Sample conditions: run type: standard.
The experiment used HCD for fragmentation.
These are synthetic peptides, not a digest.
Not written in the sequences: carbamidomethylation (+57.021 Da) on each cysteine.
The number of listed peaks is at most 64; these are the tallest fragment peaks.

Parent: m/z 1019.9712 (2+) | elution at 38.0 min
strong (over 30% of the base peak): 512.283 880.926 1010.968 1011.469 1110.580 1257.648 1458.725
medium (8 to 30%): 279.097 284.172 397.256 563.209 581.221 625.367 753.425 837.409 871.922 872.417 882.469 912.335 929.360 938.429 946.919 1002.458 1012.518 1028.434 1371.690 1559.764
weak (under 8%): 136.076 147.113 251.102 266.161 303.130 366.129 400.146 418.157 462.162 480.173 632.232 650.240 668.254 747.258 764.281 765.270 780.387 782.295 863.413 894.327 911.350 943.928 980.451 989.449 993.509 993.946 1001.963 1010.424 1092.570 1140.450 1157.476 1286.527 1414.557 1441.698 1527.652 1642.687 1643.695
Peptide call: YDSNTSNFVEEQIDLHK - firm
Molecular formula: C88H131N23O33; Monoisotopic mass: 2037.9280 Da; Mass error: -0.1 ppm; Matched intensity: 88%; Backbone bonds with an ion: 15 of 16; Residues whose order the peaks leave open: Y1-D2
Ions assigned:
147.113	y1 +K
284.172	y2 +H
397.256	y3 +L
512.283	y4 +D
625.367	y5 +I
753.425	y6 +Q
882.469	y7 +E
1110.580	y9 +VE
1257.648	y10 +F
1371.690	y11 +N
1458.725	y12 +S
1559.764	y13 +T
780.387	y13^2
837.409	y14^2 +N
880.926	y15^2 +S
279.097	b2 +YD
366.129	b3 +S
480.173	b4 +N
581.221	b5 +T
668.254	b6 +S
782.295	b7 +N
929.360	b8 +F
1028.434	b9 +V
1157.476	b10 +E
1286.527	b11 +E
1527.652	b13 +QI
1642.687	b14 +D
946.919	b16^2 +LH
266.161	y2-H2O
993.509	y8-H2O
1092.570	y9-H2O
1441.698	y12-NH3
871.922	y15-H2O^2
872.417	y15-NH3^2
462.162	b4-H2O
563.209	b5-H2O
650.240	b6-H2O
764.281	b7-H2O
765.270	b7-NH3
911.350	b8-H2O
912.335	b8-NH3
1010.424	b9-H2O
1140.450	b10-NH3
251.102	a2
1010.968	precursor-H2O^2
303.130	internal SNT
418.157	internal DSNT
136.076	imm(Y)
1011.469	precursor-H2O^2 M+1
1643.695	b14 M+1